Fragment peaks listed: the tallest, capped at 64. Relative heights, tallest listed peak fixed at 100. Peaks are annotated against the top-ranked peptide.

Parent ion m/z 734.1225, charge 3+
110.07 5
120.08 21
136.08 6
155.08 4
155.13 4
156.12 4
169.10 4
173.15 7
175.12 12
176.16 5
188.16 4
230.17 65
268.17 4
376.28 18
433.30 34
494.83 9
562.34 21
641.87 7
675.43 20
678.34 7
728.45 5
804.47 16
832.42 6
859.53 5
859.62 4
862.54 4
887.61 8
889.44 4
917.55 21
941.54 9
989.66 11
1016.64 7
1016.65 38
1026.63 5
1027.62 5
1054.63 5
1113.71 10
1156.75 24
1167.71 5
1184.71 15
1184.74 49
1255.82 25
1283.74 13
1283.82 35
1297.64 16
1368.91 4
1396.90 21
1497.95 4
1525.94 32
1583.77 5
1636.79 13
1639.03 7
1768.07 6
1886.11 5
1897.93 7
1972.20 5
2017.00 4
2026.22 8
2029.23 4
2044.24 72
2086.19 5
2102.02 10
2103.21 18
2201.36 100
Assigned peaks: 376.28 [y1 +K(tmt)], 433.30 [y2 +G], 562.34 [y3 +E], 675.43 [y4 +L], 804.47 [y5 +E], 917.55 [y6 +L], 1184.71 [y9 +PAV], 887.61 [b4], 1016.65 [b5 +E], 1113.71 [b6 +P], 1184.74 [b7 +A], 1283.82 [b8 +V], 1396.90 [b9 +L], 1525.94 [b10 +E], 1639.03 [b11 +L], 1768.07 [b12 +E], 155.08 [b2-H2O], 1167.71 [b7-NH3], 859.62 [a4], 1156.75 [a7], 1255.82 [a8], 1368.91 [a9], 1497.95 [a10], 728.45 [prec-NH3+++], 268.17 [internal-PAV], 230.17 [cleaved tag]
Sequence: ATK(tmt)K(tmt)EPAVLELEGK(tmt)
Probability correct: 0.99
Chemical formula: C91[13C]12H177N20[15N]3O28
Mass error: +0.4 ppm
Explained intensity: 53%
Backbone bonds with an ion: 10 of 13
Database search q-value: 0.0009
Taxon: Homo sapiens
Precursor neutral mass: 2199.346 Da
Residues whose order the peaks leave open: A1-K4

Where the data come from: This one is from Homo sapiens. For digestion, trypsin was used. Instrument used: Q Exactive HF-X. Fragment m/z values are singly charged equivalents where a charge could be assigned, and as recorded otherwise.